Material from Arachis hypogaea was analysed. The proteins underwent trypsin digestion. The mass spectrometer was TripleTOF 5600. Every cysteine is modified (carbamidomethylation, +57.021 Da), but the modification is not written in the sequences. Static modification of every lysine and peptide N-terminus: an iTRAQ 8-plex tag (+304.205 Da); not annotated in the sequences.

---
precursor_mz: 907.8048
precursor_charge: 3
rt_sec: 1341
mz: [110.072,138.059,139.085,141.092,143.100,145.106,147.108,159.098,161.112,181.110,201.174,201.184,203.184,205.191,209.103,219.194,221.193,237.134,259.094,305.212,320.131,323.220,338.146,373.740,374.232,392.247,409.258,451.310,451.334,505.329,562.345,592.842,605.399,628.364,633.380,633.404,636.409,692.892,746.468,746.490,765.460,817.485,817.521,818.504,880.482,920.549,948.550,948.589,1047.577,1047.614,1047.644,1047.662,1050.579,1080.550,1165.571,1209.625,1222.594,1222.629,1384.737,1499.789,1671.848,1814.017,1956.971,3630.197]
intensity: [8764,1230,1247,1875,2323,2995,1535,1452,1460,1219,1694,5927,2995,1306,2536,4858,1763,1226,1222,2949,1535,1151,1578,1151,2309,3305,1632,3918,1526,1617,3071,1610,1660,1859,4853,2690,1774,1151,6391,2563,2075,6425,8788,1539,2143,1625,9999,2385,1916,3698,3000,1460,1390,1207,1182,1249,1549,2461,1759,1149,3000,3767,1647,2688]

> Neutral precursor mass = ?
The value is 2720.393 Da, the product of (m/z − 1.00728) and 3.

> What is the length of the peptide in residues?
Peptide length = 21 residues.

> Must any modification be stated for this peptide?
Modified: yes (deamidation on N12).

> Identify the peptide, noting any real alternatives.
SLGALAMVHAEN[+0.9840]GDAVDEGQK
Probability correct: 99%

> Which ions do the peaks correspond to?
948.55 [b7]; 817.52 [b6]; 110.07 [immonium H]; 746.47 [b5]; 633.38 [b4]; 451.31 [y1]; 1047.61 [b8]; 392.25 [b1]; 562.35 [b3]; 1671.85 [b14]; 305.21 [cleaved tag]; 209.10 [int. HA]; 1222.63 [y9]; 880.48 [y5]; 628.36 [b10++]; 636.41 [y3]; 1384.74 [b11]; 605.40 [a4]; 1956.97 [b17]; 505.33 [b2]; 592.84 [b9++]; 338.15 [int. HAE]; 1050.58 [y7]; 237.13 [int. VH]; 181.11 [int. HA-CO]; 1080.55 [y18++]; 1165.57 [y20++]; 692.89 [b11++]; 1499.79 [b12]

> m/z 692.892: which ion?
Identity of m/z 692.892: b11++ - the first 11 residues (SLGALAMVHAE), charge 2+.

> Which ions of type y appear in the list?
y1, y3, y5, y7, y9, y18 and y20.

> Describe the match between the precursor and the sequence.
Error in ppm: +0.9 (calculated m/z 907.8040).